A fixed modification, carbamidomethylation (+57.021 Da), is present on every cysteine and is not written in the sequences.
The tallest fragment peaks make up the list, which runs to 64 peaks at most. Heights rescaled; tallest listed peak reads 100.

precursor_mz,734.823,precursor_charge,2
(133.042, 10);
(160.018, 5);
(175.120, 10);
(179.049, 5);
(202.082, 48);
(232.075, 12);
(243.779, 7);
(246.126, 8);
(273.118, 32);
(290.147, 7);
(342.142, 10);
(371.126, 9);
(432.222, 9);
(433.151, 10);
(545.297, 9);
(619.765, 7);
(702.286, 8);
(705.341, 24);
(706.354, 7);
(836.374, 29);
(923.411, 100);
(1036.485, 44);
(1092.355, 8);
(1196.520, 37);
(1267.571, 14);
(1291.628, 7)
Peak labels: y1 +R at 175.120; y3 +QE at 432.222; y4 +L at 545.297; y5 +C at 705.341; y6 +M at 836.374; y7 +S at 923.411; y8 +L at 1036.485; y9 +C at 1196.520; y10 +A at 1267.571; b2 +SN at 202.082; b3 +A at 273.118; b4 +C at 433.151; AC internal at 232.075; C(cam) immonium at 133.042
Sequence: SNACLSMCLQER
Confidence in the match: 0.99
Alternative assignments: n/a
Elemental formula: C56H97N19O21S3
Calculated mass: 1467.6269 Da
Matched intensity: 82%
Bond coverage: 9 of 11
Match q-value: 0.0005
Order not shown by the fragments: S1-N2, Q10-E11

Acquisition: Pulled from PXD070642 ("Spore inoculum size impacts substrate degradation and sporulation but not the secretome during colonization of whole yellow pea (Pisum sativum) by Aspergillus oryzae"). The study covers Lathyrus oleraceus and Aspergillus oryzae RIB40. Conditions of this sample: material: aqueous extract of colonized pea; time: 7 days; medium: whole yellow pea (solid-state fermentation). Cleavage enzyme: trypsin. Data were collected on Orbitrap Exploris 480.